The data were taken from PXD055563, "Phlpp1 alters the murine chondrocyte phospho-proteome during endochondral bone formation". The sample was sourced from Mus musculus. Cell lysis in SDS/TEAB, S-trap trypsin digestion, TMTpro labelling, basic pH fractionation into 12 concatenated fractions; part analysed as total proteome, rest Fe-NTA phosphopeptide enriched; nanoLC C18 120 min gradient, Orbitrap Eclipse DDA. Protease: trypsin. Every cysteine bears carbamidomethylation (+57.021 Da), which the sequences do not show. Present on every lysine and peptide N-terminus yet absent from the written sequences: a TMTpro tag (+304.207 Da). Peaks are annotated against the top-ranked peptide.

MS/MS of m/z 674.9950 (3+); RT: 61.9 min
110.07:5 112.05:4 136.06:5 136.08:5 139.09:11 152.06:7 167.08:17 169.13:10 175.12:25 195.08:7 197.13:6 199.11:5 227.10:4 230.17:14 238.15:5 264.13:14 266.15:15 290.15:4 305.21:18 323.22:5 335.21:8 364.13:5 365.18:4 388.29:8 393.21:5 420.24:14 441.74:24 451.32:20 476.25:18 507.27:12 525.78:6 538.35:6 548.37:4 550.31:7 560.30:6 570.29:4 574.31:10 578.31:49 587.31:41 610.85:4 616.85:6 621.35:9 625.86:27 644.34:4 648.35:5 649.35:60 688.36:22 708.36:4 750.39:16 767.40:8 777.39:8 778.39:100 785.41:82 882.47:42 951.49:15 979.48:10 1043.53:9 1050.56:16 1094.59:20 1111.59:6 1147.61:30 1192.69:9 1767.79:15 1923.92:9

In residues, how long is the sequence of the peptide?
Residue count: 16.

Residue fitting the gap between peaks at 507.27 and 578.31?
The step is 71.04; alanine (A) has residue mass 71.04 and matches it.

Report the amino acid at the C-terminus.
The residue is arginine (R).

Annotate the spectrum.
778.39 [b(5)], 785.41 [y(7)], 649.35 [b(4)], 578.31 [b(3)], 882.47 [y(8)], 587.31 [y(5)], 1147.61 [y(11)-H3PO4], 175.12 [y(1)], 441.74 [y(8)++], 688.36 [y(6)], 476.25 [y(9)-H3PO4++], 305.21 [intact tag], 750.39 [a(5)], 1050.56 [y(10)-H3PO4], 951.49 [y(9)-H3PO4], 420.24 [b(1)], 507.27 [b(2)], 169.13 [PV-CO internal], 574.31 [y(11)-H3PO4++], 1043.53 [b(8)-H3PO4], 621.35 [a(4)], 767.40 [y(7)-H2O], 550.31 [a(3)], 525.78 [y(10)-H3PO4++], 560.30 [b(3)-H2O], 197.13 [PV internal], 364.13 [PVS[Phospho] internal], 199.11 [PT internal], 393.21 [y(7)++], 570.29 [y(5)-NH3], 290.15 [y(2)], 227.10 [EP internal]

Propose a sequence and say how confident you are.
DSAAEPVS[Phospho]PPTPTVDR (almost certain)

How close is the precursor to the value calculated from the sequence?
Theory gives m/z 674.9950; the error is then 0.0 ppm.